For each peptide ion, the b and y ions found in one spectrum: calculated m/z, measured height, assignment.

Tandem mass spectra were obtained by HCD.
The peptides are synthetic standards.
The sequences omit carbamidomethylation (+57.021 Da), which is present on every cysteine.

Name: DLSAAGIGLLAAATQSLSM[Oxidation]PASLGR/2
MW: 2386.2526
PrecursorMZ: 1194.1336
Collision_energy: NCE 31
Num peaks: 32
175.119 17 y1
229.118 9 b2
232.140 31 y2
316.150 5 b3
345.224 16 y3
387.187 7 b4
432.257 18 y4
458.225 12 b5
515.246 26 b6
600.346 100 y6
628.330 16 b7
685.352 24 b8
747.382 13 y7
798.436 24 b9
834.414 23 y8
911.520 11 b10
947.498 10 y9
965.525 3 y20++
982.557 8 b11
1034.530 16 y10
1036.562 5 y22++
1053.594 5 b12
1124.631 3 b13
1162.589 15 y11
1263.636 25 y12
1334.673 32 y13
1353.737 3 b15
1405.710 24 y14
1476.748 32 y15
1589.832 19 y16
1702.916 4 y17
1759.937 16 y18

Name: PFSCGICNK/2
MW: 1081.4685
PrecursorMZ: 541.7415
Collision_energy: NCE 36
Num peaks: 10
147.113 32 y1
245.128 49 b2
261.156 27 y2
332.160 17 b3
421.186 78 y3
549.213 6 b5
591.292 32 y5
751.323 25 y6
838.355 100 y7
985.423 42 y8

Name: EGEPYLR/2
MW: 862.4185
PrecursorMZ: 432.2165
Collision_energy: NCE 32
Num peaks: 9
175.119 24 y1
187.071 11 b2
274.663 54 y4++
288.203 24 y2
316.114 1 b3
451.266 38 y3
548.319 100 y4
677.362 4 y5
734.383 6 y6

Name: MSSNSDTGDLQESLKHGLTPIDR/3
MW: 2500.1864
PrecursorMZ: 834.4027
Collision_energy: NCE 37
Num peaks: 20
175.119 78 y1
219.080 25 b2
454.751 19 y8++
500.283 58 y4
518.799 6 y9++
601.330 27 y5
618.857 11 y11++
714.414 11 y6
747.407 12 y13++
771.436 99 y7
803.949 16 y14++
861.463 10 y15++
889.973 23 y16++
908.495 100 y8
940.497 15 y17++
1036.590 37 y9
1149.674 18 y10
1236.706 23 y11
1365.749 27 y12
1493.807 9 y13

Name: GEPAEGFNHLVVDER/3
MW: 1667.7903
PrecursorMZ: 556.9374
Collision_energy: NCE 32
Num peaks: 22
175.119 12 y1
187.071 23 b2
284.124 1 b3
304.162 100 y2
355.161 4 b4
365.708 1 y6++
419.188 8 y3
491.259 5 y8++
518.257 19 y4
564.793 3 y9++
593.304 22 y10++
617.325 48 y5
657.826 30 y11++
693.344 49 y12++
730.409 24 y6
741.870 52 y13++
867.468 11 y7
981.511 7 y8
1128.580 2 y9
1185.601 4 y10
1314.644 2 y11
1385.681 1 y12

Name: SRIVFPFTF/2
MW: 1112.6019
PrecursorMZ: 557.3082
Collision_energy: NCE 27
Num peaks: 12
166.086 44 y1
267.134 57 y2
302.184 4 b5++
350.711 35 b6++
424.245 6 b7++
456.293 17 b4
474.769 18 b8++
511.255 19 y4
603.361 84 b5
658.324 9 y5
847.482 100 b7
948.530 40 b8

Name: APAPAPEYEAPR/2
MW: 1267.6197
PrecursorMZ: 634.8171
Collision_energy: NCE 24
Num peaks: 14
169.097 3 b2
175.119 1 y1
240.134 2 b3
337.187 1 b4
408.224 1 b5
431.209 2 y7++
515.254 6 y9++
550.772 3 y10++
599.299 3 y11++
634.320 70 b7
635.315 100 y5
861.410 2 y7
1029.500 3 y9
1100.537 1 y10

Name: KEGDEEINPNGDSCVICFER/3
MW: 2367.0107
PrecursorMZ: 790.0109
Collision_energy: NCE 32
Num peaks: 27
175.119 24 y1
258.145 3 b2
304.162 11 y2
306.134 2 y4++
315.166 2 b3
362.676 3 y5++
430.193 9 b4
451.230 24 y3
458.206 2 b8++
506.733 2 b9++
559.236 7 b5
592.265 3 b11++
593.255 3 y9++
611.261 88 y4
688.278 37 b6
724.345 100 y5
727.314 27 y12++
801.362 44 b7
823.413 48 y6
915.405 71 b8
983.444 29 y7
1070.476 38 y8
1126.501 5 b10
1185.503 12 y9
1242.524 31 y10
1356.567 11 y11
1453.620 8 y12

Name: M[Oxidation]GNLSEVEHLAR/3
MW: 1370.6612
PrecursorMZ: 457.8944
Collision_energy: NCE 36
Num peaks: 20
175.119 40 y1
205.064 24 b2
246.156 45 y2
248.653 50 y4++
313.174 8 y5++
319.107 11 b3
359.240 76 y3
362.709 21 y6++
427.230 8 y7++
432.191 3 b4
470.746 25 y8++
496.299 100 y4
527.288 4 y9++
612.820 1 y11++
625.342 78 y5
724.410 43 y6
853.453 21 y7
876.377 1 b8
940.485 33 y8
1053.569 2 y9

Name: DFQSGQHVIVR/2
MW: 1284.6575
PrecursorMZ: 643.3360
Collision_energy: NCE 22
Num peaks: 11
175.119 100 y1
274.187 23 y2
387.271 15 y3
391.161 16 b3
512.288 26 y9++
585.823 66 y10++
623.399 28 y5
808.479 51 y7
895.511 80 y8
899.401 22 b8
1111.553 14 b10